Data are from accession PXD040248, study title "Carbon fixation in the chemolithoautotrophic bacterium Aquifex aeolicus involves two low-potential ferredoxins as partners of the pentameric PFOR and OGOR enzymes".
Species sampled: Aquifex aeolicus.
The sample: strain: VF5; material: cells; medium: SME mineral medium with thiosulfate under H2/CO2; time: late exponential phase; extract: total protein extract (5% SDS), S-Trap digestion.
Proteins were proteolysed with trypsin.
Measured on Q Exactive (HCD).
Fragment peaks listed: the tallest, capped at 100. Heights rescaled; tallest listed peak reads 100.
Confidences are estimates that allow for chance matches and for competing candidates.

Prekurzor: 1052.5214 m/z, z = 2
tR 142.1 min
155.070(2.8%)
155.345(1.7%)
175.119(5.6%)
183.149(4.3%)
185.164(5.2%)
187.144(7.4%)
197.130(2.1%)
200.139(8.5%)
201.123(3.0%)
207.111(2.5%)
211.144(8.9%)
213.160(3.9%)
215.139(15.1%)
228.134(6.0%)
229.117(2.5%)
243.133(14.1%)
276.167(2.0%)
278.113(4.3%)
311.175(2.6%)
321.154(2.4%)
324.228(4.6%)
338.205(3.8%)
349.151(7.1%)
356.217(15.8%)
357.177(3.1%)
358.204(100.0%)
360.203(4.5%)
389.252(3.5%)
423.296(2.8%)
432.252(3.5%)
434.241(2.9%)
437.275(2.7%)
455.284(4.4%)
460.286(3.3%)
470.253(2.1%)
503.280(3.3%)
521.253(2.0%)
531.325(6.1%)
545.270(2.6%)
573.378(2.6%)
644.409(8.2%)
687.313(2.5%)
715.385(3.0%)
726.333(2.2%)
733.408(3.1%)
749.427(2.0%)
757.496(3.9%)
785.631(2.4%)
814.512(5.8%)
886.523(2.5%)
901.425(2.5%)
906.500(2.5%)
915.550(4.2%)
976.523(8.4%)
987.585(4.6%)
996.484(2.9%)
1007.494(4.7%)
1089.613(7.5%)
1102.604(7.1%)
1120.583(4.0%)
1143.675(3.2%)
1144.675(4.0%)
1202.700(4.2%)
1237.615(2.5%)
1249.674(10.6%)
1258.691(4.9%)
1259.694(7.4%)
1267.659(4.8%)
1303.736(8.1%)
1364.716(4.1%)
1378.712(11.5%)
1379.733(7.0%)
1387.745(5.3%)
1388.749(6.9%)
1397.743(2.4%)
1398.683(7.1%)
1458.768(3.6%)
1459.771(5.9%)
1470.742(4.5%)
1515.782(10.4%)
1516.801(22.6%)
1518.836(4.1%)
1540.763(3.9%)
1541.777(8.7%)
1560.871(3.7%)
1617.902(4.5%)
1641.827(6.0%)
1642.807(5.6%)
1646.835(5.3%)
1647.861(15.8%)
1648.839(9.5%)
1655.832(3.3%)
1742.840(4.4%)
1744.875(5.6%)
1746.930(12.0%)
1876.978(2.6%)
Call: TIFSNYEFDTEIIVASVR
Confidence in the match: 90%
Lower-ranked matches: nothing close
Elemental formula: C96H146N22O31
Mass error: -11.5 ppm
Cleavages seen: 14 of 17
Species: Aquifex aeolicus
Peak assignments:
175.119	y1
187.144	a2
197.130	b2-H2O
215.139	b2
432.252	y4
531.325	y5
545.270	b5-H2O
644.409	y6
726.333	b6
757.496	y7
886.523	y8
987.585	y9
1102.604	y10
1249.674	y11
1378.712	y12
1541.777	y13
1655.832	y14
1742.840	y15